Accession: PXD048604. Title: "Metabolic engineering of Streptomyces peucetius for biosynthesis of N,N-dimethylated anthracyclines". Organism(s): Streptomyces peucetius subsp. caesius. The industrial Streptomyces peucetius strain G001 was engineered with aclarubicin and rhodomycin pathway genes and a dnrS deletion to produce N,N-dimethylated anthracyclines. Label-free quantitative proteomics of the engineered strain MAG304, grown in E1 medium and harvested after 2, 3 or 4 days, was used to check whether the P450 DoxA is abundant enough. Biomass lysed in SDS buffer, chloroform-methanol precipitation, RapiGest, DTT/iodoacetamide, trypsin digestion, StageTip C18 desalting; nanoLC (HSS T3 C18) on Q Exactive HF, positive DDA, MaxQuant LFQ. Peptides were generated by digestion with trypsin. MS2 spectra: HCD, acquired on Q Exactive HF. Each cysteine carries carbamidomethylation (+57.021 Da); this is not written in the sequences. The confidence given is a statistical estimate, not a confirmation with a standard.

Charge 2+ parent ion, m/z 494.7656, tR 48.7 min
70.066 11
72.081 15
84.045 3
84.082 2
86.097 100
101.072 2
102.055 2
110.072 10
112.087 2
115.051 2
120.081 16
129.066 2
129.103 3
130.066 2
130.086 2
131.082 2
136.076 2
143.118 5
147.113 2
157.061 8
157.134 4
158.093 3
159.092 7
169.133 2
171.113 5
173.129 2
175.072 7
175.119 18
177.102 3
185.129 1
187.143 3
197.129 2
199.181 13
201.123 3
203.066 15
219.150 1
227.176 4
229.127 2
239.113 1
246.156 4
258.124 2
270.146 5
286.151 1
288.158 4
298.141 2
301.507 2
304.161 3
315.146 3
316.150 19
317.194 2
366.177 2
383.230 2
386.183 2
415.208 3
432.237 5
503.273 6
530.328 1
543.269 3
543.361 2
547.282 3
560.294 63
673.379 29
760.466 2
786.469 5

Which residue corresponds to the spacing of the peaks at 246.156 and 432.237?
The residue mass of tryptophan (W) is 186.079, which matches the gap of 186.081.

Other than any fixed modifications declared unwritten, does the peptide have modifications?
Modifications to report: none.

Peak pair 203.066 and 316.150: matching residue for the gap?
Spacing 113.084 -> leucine or isoleucine (L/I), residue mass 113.084.

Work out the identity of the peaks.
175.119 = y1 +R, 246.156 = y2 +A, 432.237 = y3 +W, 503.273 = y4 +A, 560.294 = y5 +G, 673.379 = y6 +L, 786.469 = y7 +L, 203.066 = b2 +SD, 316.150 = b3 +L, 158.093 = y1-NH3, 229.127 = y2-NH3, 415.208 = y3-NH3, 543.269 = y5-NH3, 298.141 = b3-H2O, 175.072 = a2, 288.158 = a3, 101.072 = int. GA-CO, 129.066 = int. GA, 143.118 = int. LG-CO, 171.113 = int. LG, 199.181 = int. LL-CO, 227.176 = int. LL, 258.124 = int. AW, 315.146 = int. GAW, 386.183 = int. GAWA, 86.097 = L/I immonium, 112.087 = R-NH3 immonium, 159.092 = W immonium

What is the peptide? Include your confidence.
- SDLLGAWAR, 0.99

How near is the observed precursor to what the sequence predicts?
The error is +2.9 ppm, given a calculated m/z of 494.7642.

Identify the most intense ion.
Ion L/I immonium is the peak at m/z 86.097: the immonium ion of leucine or isoleucine.